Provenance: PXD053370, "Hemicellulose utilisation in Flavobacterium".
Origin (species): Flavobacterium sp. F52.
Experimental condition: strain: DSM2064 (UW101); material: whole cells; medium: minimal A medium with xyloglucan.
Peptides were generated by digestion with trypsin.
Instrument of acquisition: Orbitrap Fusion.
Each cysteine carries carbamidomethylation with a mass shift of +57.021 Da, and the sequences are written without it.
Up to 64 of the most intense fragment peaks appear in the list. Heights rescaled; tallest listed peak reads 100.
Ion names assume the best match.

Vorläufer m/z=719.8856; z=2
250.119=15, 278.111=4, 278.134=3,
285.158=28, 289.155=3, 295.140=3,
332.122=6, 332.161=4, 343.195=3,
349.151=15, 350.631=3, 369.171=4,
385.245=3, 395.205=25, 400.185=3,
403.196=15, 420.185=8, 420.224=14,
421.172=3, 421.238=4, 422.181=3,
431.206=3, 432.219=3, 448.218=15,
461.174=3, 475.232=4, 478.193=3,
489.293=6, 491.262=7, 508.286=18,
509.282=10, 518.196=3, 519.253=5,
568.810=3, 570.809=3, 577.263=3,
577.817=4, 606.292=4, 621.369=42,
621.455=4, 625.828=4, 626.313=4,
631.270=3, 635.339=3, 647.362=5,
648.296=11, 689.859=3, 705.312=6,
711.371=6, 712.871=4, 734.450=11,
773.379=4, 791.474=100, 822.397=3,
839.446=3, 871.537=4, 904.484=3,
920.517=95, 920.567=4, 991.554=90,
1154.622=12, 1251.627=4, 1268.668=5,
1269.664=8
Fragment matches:
250.119: int NY-CO
278.111: int NY
285.158: b3
349.151: int NYA
395.205: y3
420.224: a4
421.172: int YAEG
448.218: b4
478.193: int NYAE
491.262: y4-NH3
508.286: y4
519.253: b5
568.810: y10-H2O(2+)
577.817: y10(2+)
621.369: y5
625.828: y11-H2O(2+)
626.313: y11-NH3(2+)
631.270: b6-NH3
648.296: b6
705.312: b7
711.371: precursor-NH3(2+)
734.450: y6
791.474: y7
920.517: y8
991.554: y9
1154.622: y10
1251.627: y11-NH3
1268.668: y11
1269.664: y11 isotope
Best candidate: AVNYAEGLLIGYR
Posterior probability: 50%
Other contenders: AVNYAEGILIGYR (confidence 50%)
Mass alone cannot separate the I and L versions.